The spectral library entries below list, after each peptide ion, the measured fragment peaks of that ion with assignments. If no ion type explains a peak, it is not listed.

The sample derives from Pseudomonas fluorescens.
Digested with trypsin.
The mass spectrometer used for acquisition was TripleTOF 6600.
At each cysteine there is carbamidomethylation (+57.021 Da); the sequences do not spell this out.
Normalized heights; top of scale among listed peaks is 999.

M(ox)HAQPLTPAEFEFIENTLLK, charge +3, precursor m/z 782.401
86.0963,390 imm(L/I)
120.0828,229 imm(F)
484.2058,339 b4
574.2523,139 internal PAEFE
588.3720,118 y5
694.3280,152 b6
717.4087,573 y6
758.3464,111 b13^2
777.3785,331 b7-18
778.3703,177 b7-17
795.3873,417 b7
830.5051,576 y7
963.4762,242 b9
977.5641,999 y8
1034.5101,77 b18-18^2
1092.5143,689 b10
1106.6030,652 y9
1239.5961,109 b11
1253.6788,321 y10
1368.6204,90 b12
1651.8445,94 y14
Posterior probability: 0.98

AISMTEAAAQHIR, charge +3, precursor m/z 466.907
86.0971,76 imm(L/I)
157.1342,228 a2
175.1188,31 y1
185.1302,148 b2
191.0848,22 internal SM-28
219.0806,25 internal SM
272.1654,11 b3
425.2627,18 y3
460.9051,22 p-18^3
498.7636,52 y9^2
553.3143,48 y4
564.2877,32 y10^2
624.3558,75 y5
695.3945,137 y6
766.4277,159 y7
895.4673,62 y8
996.5190,98 y9
1196.5865,17 y11-18
1214.5942,999 y11
Posterior probability: 0.99

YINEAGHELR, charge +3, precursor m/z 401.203
86.0975,410 imm(L/I)
136.0755,755 imm(Y)
175.1199,92 y1
249.1632,665 a2
277.1583,160 b2
288.2067,146 y2
454.7060,85 y8-17^2
554.3033,69 y4
594.3087,282 y5-17
611.3284,567 y5
682.3605,999 y6
811.3976,93 y7
925.4449,99 y8
1038.5500,179 y9
Posterior probability: 0.99

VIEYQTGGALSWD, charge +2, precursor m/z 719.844
86.0962,953 imm(L/I)
159.0905,977 imm(W)
213.1617,254 b2
320.1219,371 y2
342.2007,158 b3
407.1541,293 y3
505.2647,134 b4
630.2840,134 y6-18
633.3188,431 b5
705.3179,231 y7
734.3672,212 b6
806.3654,399 y8
919.4490,717 b9
1032.5356,838 b10
1101.5525,701 b11-18
1119.5726,999 b11
Posterior probability: 0.99